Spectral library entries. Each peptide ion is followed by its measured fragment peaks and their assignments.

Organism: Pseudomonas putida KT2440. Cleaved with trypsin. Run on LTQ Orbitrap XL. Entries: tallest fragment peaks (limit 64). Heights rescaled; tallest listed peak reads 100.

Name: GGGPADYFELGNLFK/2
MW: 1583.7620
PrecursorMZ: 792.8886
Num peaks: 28
115.087 14
147.112 6 y1
155.080 12 internal GP
199.180 48
227.175 20
284.122 39 internal PAD
294.181 29 y2
304.161 52
312.165 6 a5
340.161 19 b5
341.144 22 internal GPAD
437.177 40 b6-H2O
455.192 5 b6
578.330 45 y5
691.409 40 y6
707.350 5 y12++
820.458 48 y7
914.805 5
946.834 21
947.158 50
947.489 24
947.819 6
967.521 100 y8
980.844 12
981.162 13
1130.587 69 y9
1245.608 65 y10
1316.647 18 y11
Conf.: 99%

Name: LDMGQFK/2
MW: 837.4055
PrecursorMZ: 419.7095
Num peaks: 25
70.065 5
72.081 28
74.060 3
84.045 3 Imm-Q-NH3
84.081 13 Imm-K-NH3
86.097 100 Imm-L/I
104.053 14 Imm-M
110.071 18
113.071 3
120.080 8 Imm-F
129.102 34 y1-H2O
130.086 4 y1-NH3
136.075 7
147.112 10 y1
157.133 10
175.119 1
183.113 8
187.143 3
201.123 12 a2
229.118 10 b2
294.180 9 y2
317.125 1 internal MGQ
479.260 7 y4
610.299 20 y5
725.327 15 y6
Conf.: 99%